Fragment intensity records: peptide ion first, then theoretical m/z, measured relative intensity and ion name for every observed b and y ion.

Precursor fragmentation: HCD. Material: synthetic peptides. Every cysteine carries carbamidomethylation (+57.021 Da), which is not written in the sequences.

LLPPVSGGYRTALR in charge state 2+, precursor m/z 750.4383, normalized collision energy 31
(175.1190; 9) "y1",
(227.1754; 3) "b2",
(324.2282; 1) "b3",
(460.2878; 1) "y4",
(588.8278; 3) "y11^2+",
(637.3542; 100) "y12^2+",
(693.8962; 4) "y13^2+",
(893.4952; 1) "y8",
(980.5272; 2) "y9",
(1079.5956; 1) "y10",
(1176.6484; 3) "y11",
(1273.7012; 3) "y12",
(1325.7576; 3) "b13"

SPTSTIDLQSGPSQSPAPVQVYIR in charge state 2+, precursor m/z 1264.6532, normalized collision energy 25
(175.1190; 22) "y1",
(451.2664; 24) "y3",
(678.3933; 47) "y5",
(702.3304; 62) "b7",
(815.4146; 28) "b8",
(874.5145; 70) "y7",
(943.4731; 52) "b9",
(1030.5051; 21) "b10",
(1042.6044; 100) "y9",
(1129.6365; 84) "y10",
(1257.6949; 22) "y11",
(1399.6699; 20) "b14",
(1441.7798; 78) "y13",
(1486.7020; 26) "b15",
(1498.8013; 93) "y14",
(1585.8333; 98) "y15",
(1654.7919; 18) "b17",
(1713.8918; 43) "y16",
(1942.0028; 17) "y18"

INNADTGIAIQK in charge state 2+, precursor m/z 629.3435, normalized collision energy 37
(147.1128; 24) "y1",
(228.1343; 100) "b2",
(275.1714; 66) "y2",
(315.2027; 3) "y6^2+",
(342.1772; 31) "b3",
(388.2554; 54) "y3",
(413.2143; 8) "b4",
(459.2926; 88) "y4",
(528.2413; 2) "b5",
(572.3766; 13) "y5",
(629.2889; 2) "b6",
(629.3981; 43) "y6",
(686.3104; 4) "b7",
(730.4457; 46) "y7",
(799.3945; 1) "b8",
(845.4727; 45) "y8",
(870.4316; 2) "b9",
(916.5098; 24) "y9",
(1030.5527; 21) "y10",
(1144.5957; 9) "y11"

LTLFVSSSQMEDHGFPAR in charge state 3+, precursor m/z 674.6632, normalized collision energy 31
(175.1190; 15) "y1",
(215.1390; 24) "b2",
(328.2231; 4) "b3",
(343.2088; 34) "y3",
(400.1959; 4) "y7^2+",
(475.2915; 3) "b4",
(490.2773; 3) "y4",
(547.2987; 20) "y5",
(637.7828; 15) "y11^2+",
(681.2988; 23) "y12^2+",
(684.3576; 23) "y6",
(724.8148; 100) "y13^2+",
(774.3490; 56) "y14^2+",
(799.3846; 12) "y7",
(847.8832; 54) "y15^2+",
(904.4252; 22) "y16^2+",
(928.4272; 16) "y8",
(1059.4677; 18) "y9",
(1274.5582; 4) "y11",
(1448.6223; 9) "y13"

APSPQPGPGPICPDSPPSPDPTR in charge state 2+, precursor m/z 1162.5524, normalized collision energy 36
(175.1190; 11) "y1",
(256.1292; 8) "b3",
(373.2194; 100) "y3",
(481.2405; 8) "b5",
(585.2991; 9) "y5",
(845.3987; 36) "y16^2+",
(866.4366; 28) "y8",
(873.9094; 7) "y17^2+",
(922.4358; 31) "y18^2+",
(953.4687; 79) "y9",
(1165.5483; 46) "y11",
(1325.5791; 24) "y12",
(1535.7158; 17) "y14",
(1689.7900; 10) "y16",
(1843.8644; 12) "y18"

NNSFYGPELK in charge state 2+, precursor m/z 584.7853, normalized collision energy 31
(147.1128; 50) "y1",
(229.0931; 56) "b2",
(260.1969; 31) "y2",
(316.1252; 24) "b3",
(389.2395; 2) "y3",
(486.2922; 32) "y4",
(543.3137; 100) "y5",
(706.3770; 100) "y6",
(853.4454; 52) "y7",
(940.4775; 64) "y8"

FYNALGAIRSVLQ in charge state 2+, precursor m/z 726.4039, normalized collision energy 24
(147.0764; 28) "y1",
(260.1605; 32) "y2",
(311.1390; 14) "b2",
(359.2289; 1) "y3",
(425.1819; 23) "b3",
(478.7980; 2) "y9^2+",
(496.2191; 33) "b4",
(547.2931; 3) "b10^2+",
(571.3380; 4) "y11^2+",
(596.8273; 6) "b11^2+",
(602.3621; 20) "y5",
(609.3031; 21) "b5",
(652.8697; 2) "y12^2+",
(653.3693; 9) "b12^2+",
(666.3246; 3) "b6",
(715.4461; 18) "y6",
(737.3617; 5) "b7",
(786.4832; 15) "y7",
(843.5047; 100) "y8",
(850.4457; 3) "b8",
(956.5887; 36) "y9",
(1006.5469; 5) "b9",
(1027.6259; 14) "y10",
(1093.5789; 3) "b10",
(1141.6688; 20) "y11",
(1192.6473; 27) "b11",
(1304.7321; 1) "y12",
(1305.7313; 25) "b12"